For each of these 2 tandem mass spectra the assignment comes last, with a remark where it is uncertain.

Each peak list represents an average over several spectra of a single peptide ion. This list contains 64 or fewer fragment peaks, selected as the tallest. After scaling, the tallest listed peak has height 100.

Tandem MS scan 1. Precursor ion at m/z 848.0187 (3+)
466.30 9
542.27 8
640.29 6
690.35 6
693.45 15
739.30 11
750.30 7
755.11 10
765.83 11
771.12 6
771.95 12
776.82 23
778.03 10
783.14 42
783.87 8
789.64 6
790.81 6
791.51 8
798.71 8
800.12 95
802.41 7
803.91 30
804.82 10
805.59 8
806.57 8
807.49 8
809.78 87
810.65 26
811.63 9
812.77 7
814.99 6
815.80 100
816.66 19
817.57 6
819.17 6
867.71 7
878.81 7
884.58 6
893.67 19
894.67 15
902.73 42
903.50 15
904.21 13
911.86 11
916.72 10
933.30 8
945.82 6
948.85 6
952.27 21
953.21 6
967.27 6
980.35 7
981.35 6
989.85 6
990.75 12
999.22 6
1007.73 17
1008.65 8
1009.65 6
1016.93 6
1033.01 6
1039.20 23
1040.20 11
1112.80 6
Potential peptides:
1) [Acetyl]-AS[Phospho]TEEVS[Phospho]QERSENSIQVSMTK: 55%
2) [Acetyl]-AST[Phospho]EEVS[Phospho]QERSENSIQVSMTK: 40%
Too few site-determining ions to place the modification firmly.
Fragment ions under the best match: 466.30 = y4, 542.27 = b5-H3PO4, 640.29 = b5, 693.45 = y6, 739.30 = b6, 755.11 = y13^2 or y19^3, 815.80 = prec-H3PO4^3, 819.17 = y14^2, 893.67 = y8, 902.73 = y15^2, 952.27 = y16^2, 1007.73 = y9, 1008.65 = y9 M+1, 1039.20 = b17^2

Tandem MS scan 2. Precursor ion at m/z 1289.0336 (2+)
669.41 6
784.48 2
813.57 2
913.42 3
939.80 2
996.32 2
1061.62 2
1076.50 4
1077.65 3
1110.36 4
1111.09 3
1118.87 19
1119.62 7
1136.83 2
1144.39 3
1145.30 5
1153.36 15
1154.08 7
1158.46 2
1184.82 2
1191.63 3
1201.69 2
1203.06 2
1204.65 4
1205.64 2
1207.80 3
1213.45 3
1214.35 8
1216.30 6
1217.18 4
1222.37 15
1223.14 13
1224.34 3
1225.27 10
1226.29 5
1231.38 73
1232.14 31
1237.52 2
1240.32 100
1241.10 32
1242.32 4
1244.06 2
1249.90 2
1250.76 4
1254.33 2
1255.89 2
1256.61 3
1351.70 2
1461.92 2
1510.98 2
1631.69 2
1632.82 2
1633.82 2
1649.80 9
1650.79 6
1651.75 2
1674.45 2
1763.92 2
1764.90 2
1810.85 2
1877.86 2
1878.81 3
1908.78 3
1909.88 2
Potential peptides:
1) S[Phospho]SSNMINNPSNFKYEDNSSSFK: 65%
2) SSS[Phospho]NMINNPSNFKYEDNSSSFK: 25%
3) SS[Phospho]SNMINNPSNFKYEDNSSSFK: 5%
Too few site-determining ions to place the modification firmly.
Fragment ions under the best match: 669.41 = y6, 913.42 = y8, 1076.50 = y9, 1077.65 = y9 M+1, 1118.87 = y19^2, 1153.36 = y20-H2O^2, 1204.65 = y10, 1240.32 = prec-H3PO4^2, 1631.69 = y14-H2O, 1632.82 = y14-NH3, 1633.82 = y14-NH3 M+1, 1649.80 = y14, 1650.79 = y14 M+1, 1763.92 = y15, 1764.90 = y15 M+1, 1810.85 = b16-H3PO4, 1908.78 = b16, 1909.88 = b16 M+1

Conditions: Sample origin: Plasmodium falciparum. Fragmentation method: CID. Fragment tolerance: 0.5 m/z.